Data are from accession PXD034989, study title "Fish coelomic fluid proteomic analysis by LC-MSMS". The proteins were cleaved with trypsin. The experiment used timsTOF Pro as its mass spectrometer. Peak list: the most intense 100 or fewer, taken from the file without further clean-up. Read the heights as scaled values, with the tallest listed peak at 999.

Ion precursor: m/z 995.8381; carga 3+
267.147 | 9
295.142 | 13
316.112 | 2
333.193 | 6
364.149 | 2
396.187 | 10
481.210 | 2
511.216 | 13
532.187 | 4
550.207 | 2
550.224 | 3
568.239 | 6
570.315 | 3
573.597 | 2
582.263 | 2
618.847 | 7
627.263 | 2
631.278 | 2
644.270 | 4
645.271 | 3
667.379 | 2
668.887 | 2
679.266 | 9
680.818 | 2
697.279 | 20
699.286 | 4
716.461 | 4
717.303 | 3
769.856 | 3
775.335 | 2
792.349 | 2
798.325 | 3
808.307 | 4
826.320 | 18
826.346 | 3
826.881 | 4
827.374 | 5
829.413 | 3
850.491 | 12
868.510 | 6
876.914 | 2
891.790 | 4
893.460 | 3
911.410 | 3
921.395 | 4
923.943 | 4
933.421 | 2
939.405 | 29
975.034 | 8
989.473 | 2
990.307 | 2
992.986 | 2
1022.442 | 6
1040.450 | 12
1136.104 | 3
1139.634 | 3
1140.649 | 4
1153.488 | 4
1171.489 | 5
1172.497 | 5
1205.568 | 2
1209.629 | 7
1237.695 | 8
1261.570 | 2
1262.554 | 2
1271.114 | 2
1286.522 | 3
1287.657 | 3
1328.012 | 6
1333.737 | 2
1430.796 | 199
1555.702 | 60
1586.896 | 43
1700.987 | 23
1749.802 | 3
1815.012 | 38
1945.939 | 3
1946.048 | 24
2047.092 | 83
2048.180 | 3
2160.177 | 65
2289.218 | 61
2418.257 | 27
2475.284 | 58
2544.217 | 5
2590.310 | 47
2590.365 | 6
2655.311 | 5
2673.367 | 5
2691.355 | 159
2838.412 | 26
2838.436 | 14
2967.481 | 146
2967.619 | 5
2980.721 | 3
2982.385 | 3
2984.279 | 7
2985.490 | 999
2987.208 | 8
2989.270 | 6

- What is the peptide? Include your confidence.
  FFTDGEELTMDLRPPPPGPLSEILWK (near certain)

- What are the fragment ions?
  333.193 = y2+, 1139.634 = y10+, 618.847 = y11++, 1333.737 = y12+, 667.379 = y12++, 1430.796 = y13+, 1586.896 = y14+, 850.491 = y15++, 1815.012 = y16+, 1946.048 = y17+, 2047.092 = y18+, 2160.177 = y19+, 2289.218 = y20+, 2418.257 = y21+, 1209.629 = y21++, 2475.284 = y22+, 2590.310 = y23+, 2691.355 = y24+, 2838.436 = y25+, 295.142 = b2+, 396.187 = b3+, 511.216 = b4+, 568.239 = b5+, 697.279 = b6+, 826.320 = b7+, 939.405 = b8+, 1040.450 = b9+, 1171.489 = b10+, 1286.522 = b11+, 1555.702 = b13+, 826.881 = b14++, 1749.802 = b15+, 1136.104 = y20-H2O++, 2673.367 = y24-H2O+, 550.224 = b5-H2O+, 679.266 = b6-H2O+, 808.307 = b7-H2O+, 921.395 = b8-H2O+, 1022.442 = b9-H2O+, 1153.488 = b10-H2O+, 1205.568 = b22-NH3++, 267.147 = a2+, 798.325 = a7+, 911.410 = a8+, 2985.490 = prec+, 316.112 = internal-GEE, 364.149 = internal-FTD, 1172.497 = b10+ isotope

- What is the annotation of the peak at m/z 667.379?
  The peak at m/z 667.379 belongs to y12++, i.e. the last 12 residues (PPPGPLSEILWK), charge 2+.

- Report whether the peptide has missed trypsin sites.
  It has none.

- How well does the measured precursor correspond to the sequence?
  The calculated value is m/z 995.8404, and the resulting error is -2.3 ppm.

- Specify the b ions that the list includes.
  b2, b3, b4, b5, b6, b7, b8, b9, b10, b11, b13, b14 and b15.